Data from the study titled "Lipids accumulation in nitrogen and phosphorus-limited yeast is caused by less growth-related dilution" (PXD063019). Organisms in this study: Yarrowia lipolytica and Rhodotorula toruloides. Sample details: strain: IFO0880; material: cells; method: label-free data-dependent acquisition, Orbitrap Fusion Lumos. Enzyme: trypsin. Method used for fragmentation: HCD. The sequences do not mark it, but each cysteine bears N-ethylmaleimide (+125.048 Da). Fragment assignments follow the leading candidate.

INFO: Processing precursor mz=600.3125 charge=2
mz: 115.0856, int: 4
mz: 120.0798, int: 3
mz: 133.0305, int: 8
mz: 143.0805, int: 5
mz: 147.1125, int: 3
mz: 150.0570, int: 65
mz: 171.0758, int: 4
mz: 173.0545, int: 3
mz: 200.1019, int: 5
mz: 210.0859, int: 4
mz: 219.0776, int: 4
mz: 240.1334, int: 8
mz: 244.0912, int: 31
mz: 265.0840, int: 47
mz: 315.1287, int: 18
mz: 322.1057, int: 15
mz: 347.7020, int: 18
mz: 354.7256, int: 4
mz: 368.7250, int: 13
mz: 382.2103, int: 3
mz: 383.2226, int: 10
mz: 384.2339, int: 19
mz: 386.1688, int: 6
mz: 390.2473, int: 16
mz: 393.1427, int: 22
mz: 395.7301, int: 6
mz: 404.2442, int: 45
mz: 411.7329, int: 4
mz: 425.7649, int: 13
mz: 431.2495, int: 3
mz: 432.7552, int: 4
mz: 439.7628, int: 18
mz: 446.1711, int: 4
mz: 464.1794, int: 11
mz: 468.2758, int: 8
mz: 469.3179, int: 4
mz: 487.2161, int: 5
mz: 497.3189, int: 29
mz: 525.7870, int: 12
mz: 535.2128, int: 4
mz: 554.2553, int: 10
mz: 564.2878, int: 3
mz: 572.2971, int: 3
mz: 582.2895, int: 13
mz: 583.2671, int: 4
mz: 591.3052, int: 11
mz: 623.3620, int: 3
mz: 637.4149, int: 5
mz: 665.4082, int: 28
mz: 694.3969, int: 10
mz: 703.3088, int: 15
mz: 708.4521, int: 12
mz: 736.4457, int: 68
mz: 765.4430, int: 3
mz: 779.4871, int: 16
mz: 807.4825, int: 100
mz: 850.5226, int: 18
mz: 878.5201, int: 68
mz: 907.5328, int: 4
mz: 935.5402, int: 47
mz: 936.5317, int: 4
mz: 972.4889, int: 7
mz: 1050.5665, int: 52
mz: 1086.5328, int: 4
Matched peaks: y(1) +M 150.0570, y(2) +D 265.0840, y(3) +G 322.1057, y(4) +A 393.1427, y(5) +A 464.1794, y(6) +A 535.2128, y(8) +PA 703.3088, y(10) +RL 972.4889, y(11) +N 1086.5328, b(3) +LNR 384.2339, b(4) +L 497.3189, b(6) +PA 665.4082, b(7) +A 736.4457, b(7)^2+ 368.7250, b(8) +A 807.4825, b(8)^2+ 404.2442, b(9) +A 878.5201, b(9)^2+ 439.7628, b(10) +G 935.5402, b(10)^2+ 468.2758, b(11) +D 1050.5665, b(11)^2+ 525.7870, y(5)-18 446.1711, b(8)-17^2+ 395.7301, b(9)-17^2+ 431.2495, a(6) 637.4149, a(7) 708.4521, a(8) 779.4871, a(9) 850.5226, parent-18^2+ 591.3052, int(AA-28) 115.0856, int(AA) 143.0805, int(GD) 173.0545, int(AAG) 200.1019, int(PAA) 240.1334, int(AGD) 244.0912, int(AAGD) 315.1287, int(PAAAA) 382.2103
Best match: LNRLPAAAAGDM
P(correct): 0.99
Modified residues: none
Error: -2.0 ppm
Share of listed intensity explained: 83%
Backbone bonds with an ion: 10 of 11
Source protein: 60S ribosomal protein l23 (FGENESH: predicted gene_9.274, A0A061AUT5)
Protein positions: 50-61
Organism: Rhodotorula toruloides
Measured neutral mass: 1198.610 Da
Stretches of unproven order: P5-A6